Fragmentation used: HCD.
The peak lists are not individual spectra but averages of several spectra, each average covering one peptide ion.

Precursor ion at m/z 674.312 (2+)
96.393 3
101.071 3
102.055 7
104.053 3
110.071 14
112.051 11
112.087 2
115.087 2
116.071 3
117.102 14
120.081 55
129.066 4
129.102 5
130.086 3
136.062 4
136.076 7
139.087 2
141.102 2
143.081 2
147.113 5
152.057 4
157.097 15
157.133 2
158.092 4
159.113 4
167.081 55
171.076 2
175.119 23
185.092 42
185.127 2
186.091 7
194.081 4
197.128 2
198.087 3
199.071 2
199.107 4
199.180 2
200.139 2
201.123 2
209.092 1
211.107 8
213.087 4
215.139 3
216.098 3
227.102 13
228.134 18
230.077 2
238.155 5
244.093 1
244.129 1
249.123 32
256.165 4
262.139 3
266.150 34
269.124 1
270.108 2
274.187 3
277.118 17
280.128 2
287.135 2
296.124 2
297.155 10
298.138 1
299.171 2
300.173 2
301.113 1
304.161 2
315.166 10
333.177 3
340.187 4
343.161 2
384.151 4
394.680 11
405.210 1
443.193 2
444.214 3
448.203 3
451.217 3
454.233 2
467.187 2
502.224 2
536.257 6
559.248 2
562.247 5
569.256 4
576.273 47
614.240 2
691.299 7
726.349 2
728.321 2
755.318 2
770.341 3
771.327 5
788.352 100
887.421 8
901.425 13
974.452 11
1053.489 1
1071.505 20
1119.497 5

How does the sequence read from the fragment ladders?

With m/z 674.312 and charge 2+, the precursor has a neutral mass of 1346.609 Da.

Reading the y ions from the C-terminus, with water plus a proton (19.018) as the start:
y1 175.119: +156.101 = R
y2 304.161: +129.042 = E
y3 405.210: +101.049 = T
y5 576.273: +171.063 = a gap, perhaps G + N
y6 691.299: +115.026 = D
y7 788.352: +97.053 = P
y8 887.421: +99.069 = V
y9 974.452: +87.031 = S
y10 1071.505: +97.053 = P
From the end of the y ladder to the whole peptide (MH+): 276.11 = a gap, perhaps E + F

Sequence with mass gaps: [gap 276.11]PSVPD[gap 171.063]TER.

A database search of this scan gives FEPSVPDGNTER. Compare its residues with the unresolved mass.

FE weighs 276.111, for the gap of 276.11.
GN weighs 171.064, for the gap of 171.063.
The peptide's calculated mass is 1346.610 Da.

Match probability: 0.99
Peak annotations: 788.352 = y7, 120.081 = immonium F, 167.081 = int PS-H2O, 576.273 = y5, 185.092 = int PS, 249.123 = a2, 175.119 = y1, 1071.505 = y10, 277.118 = b2, 157.097 = int PS-CO, 227.102 = int EP, 394.680 = y7^2, 974.452 = y9, 887.421 = y8, 186.091 = int PS M+1, 691.299 = y6, 102.055 = immonium E, 536.257 = y10^2, 771.327 = y7-NH3, 199.107 = int EP-CO, 384.151 = int PDGN, 213.087 = int PD, 158.092 = y1-NH3, 444.214 = y8^2, 198.087 = int NT-H2O, 216.098 = int NT, 770.341 = y7-H2O, 443.193 = b4-H2O, 304.161 = y2, 112.087 = immonium R-NH3, 197.128 = int VP, 270.108 = int PDG, 559.248 = y5-NH3, 502.224 = y4-NH3, 287.135 = y2-NH3, 614.240 = int PDGNTE, 209.092 = int EP-H2O, 405.210 = y3, 1053.489 = y10-H2O